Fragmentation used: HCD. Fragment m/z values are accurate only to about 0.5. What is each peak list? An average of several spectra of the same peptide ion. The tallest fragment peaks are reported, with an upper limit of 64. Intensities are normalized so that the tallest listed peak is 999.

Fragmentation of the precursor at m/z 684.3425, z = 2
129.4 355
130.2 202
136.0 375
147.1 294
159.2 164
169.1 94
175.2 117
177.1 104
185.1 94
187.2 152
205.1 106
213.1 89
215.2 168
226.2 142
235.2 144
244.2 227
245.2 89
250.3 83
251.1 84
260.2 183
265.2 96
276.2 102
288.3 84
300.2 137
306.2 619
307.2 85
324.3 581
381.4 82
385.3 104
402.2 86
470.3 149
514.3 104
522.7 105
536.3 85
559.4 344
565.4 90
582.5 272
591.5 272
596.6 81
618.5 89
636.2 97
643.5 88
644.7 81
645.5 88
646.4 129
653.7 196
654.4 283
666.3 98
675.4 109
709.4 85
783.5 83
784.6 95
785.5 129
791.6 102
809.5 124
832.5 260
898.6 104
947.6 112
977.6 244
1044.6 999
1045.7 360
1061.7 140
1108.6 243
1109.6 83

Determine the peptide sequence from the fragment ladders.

Neutral mass 1366.670 Da (precursor m/z 684.3425, 2+).

y series, C-terminal residue first, counted from water plus a proton (19.018):
y1 147.1: +128.1 = K/Q
y2 260.2: +113.1 = L/I
y? 559.4: +299.2 = possibly L/I + W (order not shown)
y? 646.4: +87.0 = S
y? 832.5: +186.1 = W
y? 947.6: +115.1 = D
y? 1044.6: +97.0 = P
From the last y ion to the whole peptide (MH+): 323.1 = possibly H + W (order not shown)

Stepping through the b ions from the N-terminus, beginning from a proton (1.007):
b? 187.2: +186.2 = possibly W, or A + D, or E + G, or S + V (order not shown)
b? 324.3: +137.1 = H
b? 536.3: +212.0 = possibly D + P, or L/I + V (order not shown)
b? 809.5: +273.2 = possibly S + W (order not shown)
b? 977.6: +168.1 = possibly A + P (order not shown)
b? 1108.6: +131.0 = M
Difference between MH+ less water and the last b ion: 241.1 = possibly K/Q + L/I (order not shown)

From these steps alone: [186.2]HPDWS[168.1]ML(K/Q). Any L could be I.

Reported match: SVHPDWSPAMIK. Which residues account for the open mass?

- SV: calculated 186.100, observed 186.2
- PA: calculated 168.090, observed 168.1
The peptide's calculated mass is 1366.670 Da.

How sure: high
Explained peaks: 147.1 = y1, 169.1 = b2-H2O, 187.2 = b2, 260.2 = y2, 306.2 = b3-H2O, 324.3 = b3, 536.3 = b5, 559.4 = y5, 591.5 = y10²⁺, 646.4 = y6, 675.4 = prec-H2O²⁺, 809.5 = b7, 832.5 = y7, 947.6 = y8, 977.6 = b9, 1044.6 = y9, 1045.7 = y9 iso1, 1108.6 = b10, 1109.6 = b10 iso1